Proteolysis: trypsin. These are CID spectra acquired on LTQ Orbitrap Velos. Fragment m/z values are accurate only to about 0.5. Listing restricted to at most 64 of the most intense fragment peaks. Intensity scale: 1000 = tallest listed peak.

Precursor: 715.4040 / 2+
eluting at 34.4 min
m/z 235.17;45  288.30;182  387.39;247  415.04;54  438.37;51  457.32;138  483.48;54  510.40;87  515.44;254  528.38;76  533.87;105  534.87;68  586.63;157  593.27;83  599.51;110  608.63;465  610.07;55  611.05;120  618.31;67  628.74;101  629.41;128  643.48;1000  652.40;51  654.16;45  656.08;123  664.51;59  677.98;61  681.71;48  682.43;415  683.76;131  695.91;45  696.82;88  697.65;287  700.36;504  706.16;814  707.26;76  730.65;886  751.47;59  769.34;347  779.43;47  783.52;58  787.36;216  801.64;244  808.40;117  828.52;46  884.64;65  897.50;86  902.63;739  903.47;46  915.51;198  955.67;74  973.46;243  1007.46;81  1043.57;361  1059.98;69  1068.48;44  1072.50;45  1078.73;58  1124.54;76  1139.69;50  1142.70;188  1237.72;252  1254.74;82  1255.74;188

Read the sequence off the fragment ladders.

The precursor m/z of 715.4040 at charge 2+ translates to a neutral mass of 1428.793 Da.

The y ladder begins at 19.018 (water plus a proton) and is read from the C-terminus:
y2 288.30: +269.28 = tentatively L/I + R, order unknown
y3 387.39: +99.09 = V
y4 515.44: +128.05 = K/Q
y5 586.63: +71.19 = A
y6 643.48: +56.85 = G
y7 730.65: +87.17 = S
y8 801.64: +70.99 = A
y9 902.63: +100.99 = T
Step from the last y ion to MH+: 527.17 = an open gap

From the N-terminus, the b series, with one proton (1.007) as its origin:
b ion 457.32: +456.31 = an open gap
b ion 528.38: +71.06 = A
b ion 629.41: +101.03 = T
b ion 700.36: +70.95 = A
b ion 787.36: +87.00 = S
b ion 915.51: +128.15 = tentatively K/Q, or A + G, order unknown
b ion 1043.57: +128.06 = K/Q
b ion 1142.70: +99.13 = V
b ion 1255.74: +113.04 = L/I
Remaining mass between the last b ion and MH+ - H2O: 156.05 = R

These steps get as far as <456.31>ATASGA(K/Q)VLR, leaving the gaps open. Any L could be I.

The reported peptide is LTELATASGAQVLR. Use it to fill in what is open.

The gap of 456.31 is LTEL, calculated 456.258.
The peptide's calculated mass is 1428.794 Da.

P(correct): 99%
Ion assignments:
mz,ion
643.48,y6
730.65,y7
706.16,p-H2O 2+
902.63,y9
700.36,b7
608.63,y12 2+
682.43,b7-H2O
1043.57,b11
515.44,y4
1237.72,b13-H2O
387.39,y3
801.64,y8
787.36,b8
915.51,b10
1142.70,b12
1255.74,b13
288.30,y2
586.63,y5
457.32,b4
629.41,b6
599.51,y12-H2O 2+
510.40,b5-H2O
897.50,b10-H2O
528.38,b5
955.67,y10-H2O
884.64,y9-H2O
783.52,y8-H2O
903.47,y9 isotope